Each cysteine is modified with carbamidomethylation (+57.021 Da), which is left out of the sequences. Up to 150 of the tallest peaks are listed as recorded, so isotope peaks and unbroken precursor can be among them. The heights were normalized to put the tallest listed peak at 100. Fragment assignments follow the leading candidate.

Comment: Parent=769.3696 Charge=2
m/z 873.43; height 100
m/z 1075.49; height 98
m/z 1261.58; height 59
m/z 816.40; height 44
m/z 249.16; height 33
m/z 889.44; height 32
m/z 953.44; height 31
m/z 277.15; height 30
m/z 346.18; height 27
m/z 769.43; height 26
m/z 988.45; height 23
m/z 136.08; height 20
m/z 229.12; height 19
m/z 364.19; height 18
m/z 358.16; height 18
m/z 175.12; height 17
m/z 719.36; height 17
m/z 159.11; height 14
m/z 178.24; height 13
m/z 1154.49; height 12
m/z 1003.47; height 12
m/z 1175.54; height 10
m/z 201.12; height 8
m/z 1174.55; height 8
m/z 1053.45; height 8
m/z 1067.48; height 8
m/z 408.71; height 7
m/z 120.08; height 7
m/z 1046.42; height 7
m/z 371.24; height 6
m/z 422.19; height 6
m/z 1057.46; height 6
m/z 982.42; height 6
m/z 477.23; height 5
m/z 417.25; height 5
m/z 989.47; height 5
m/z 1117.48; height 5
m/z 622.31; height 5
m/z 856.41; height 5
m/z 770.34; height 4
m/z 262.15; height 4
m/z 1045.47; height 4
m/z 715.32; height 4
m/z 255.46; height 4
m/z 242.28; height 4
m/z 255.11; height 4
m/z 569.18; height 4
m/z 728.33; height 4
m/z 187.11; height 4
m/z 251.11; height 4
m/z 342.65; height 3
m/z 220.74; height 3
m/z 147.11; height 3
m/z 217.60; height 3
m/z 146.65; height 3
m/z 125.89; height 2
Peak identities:
175.12: y1+
422.19: y3+
622.31: y5+
719.36: y6+
816.40: y7+
408.71: y7++
873.43: y8+
988.45: y9+
1075.49: y10+
1174.55: y11+
1261.58: y12+
277.15: b2+
364.19: b3+
1003.47: b10+
856.41: y8-NH3+
1057.46: y10-H2O+
346.18: b3-H2O+
249.16: a2+
159.11: internal-SV-CO
187.11: internal-SV
201.12: internal-SL
136.08: imm Y
Top candidate: LYSVSDGPPSLSCR
Probability correct: 99%
Lower-ranked matches: n/a
Modifications: only the fixed ones | Calculated monoisotopic mass: 1536.7242 Da | Mass error: +0.3 ppm | Intensity explained: 66% | Bond coverage: 11 of 13 | Species: Trichoplusia ni

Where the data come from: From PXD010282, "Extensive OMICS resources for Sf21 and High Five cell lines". The study covers Spodoptera frugiperda and Trichoplusia ni. Sample details: strain: High Five; material: cells; extract: tryptic peptides, high pH reversed-phase prefractionated; method: MaxQuant Andromeda peak list, HCD FTMS. The digestion used trypsin. Where isotope peaks gave a fragment's charge, it was converted to its singly charged m/z.